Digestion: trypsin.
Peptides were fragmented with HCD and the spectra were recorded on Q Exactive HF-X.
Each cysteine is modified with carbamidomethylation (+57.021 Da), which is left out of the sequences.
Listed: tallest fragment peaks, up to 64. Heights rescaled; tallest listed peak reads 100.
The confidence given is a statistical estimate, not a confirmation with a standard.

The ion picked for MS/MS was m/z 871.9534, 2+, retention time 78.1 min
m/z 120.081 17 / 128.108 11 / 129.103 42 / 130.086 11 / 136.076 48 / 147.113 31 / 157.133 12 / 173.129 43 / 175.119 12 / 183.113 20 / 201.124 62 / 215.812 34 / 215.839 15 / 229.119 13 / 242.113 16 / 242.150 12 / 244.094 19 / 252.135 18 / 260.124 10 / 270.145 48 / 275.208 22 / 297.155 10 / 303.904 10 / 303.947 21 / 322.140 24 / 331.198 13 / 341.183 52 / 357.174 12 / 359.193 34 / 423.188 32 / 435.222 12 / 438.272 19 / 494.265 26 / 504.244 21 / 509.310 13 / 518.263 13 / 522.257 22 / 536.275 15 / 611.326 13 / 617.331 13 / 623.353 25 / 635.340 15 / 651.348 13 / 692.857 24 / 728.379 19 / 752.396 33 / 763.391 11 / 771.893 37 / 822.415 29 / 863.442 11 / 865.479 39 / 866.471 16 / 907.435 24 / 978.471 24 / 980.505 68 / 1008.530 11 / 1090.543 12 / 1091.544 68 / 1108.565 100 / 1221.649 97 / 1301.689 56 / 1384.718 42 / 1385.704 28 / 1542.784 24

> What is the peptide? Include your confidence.
VTSAYLQDIENAYKK (confidence 0.99)

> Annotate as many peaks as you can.
147.113 (y1), 275.208 (y2), 438.272 (y3), 509.310 (y4), 623.353 (y5), 752.396 (y6), 865.479 (y7), 980.505 (y8), 1108.565 (y9), 1221.649 (y10), 611.326 (y10++), 1384.718 (y11), 692.857 (y11++), 728.379 (y12++), 1542.784 (y13), 771.893 (y13++), 822.415 (y14++), 201.124 (b2), 359.193 (b4), 522.257 (b5), 635.340 (b6), 129.103 (y1-H2O), 130.086 (y1-NH3), 1091.544 (y9-NH3), 183.113 (b2-H2O), 270.145 (b3-H2O), 341.183 (b4-H2O), 504.244 (b5-H2O), 617.331 (b6-H2O), 173.129 (a2), 331.198 (a4), 494.265 (a5), 863.442 (precursor-NH3++), 229.119 (internal-DI), 242.113 (internal-TSA-H2O), 242.150 (internal-LQ), 244.094 (internal-QD), 260.124 (internal-TSA), 322.140 (internal-SAY), 423.188 (internal-TSAY), 435.222 (internal-SAYL), 136.076 (Imm-Y)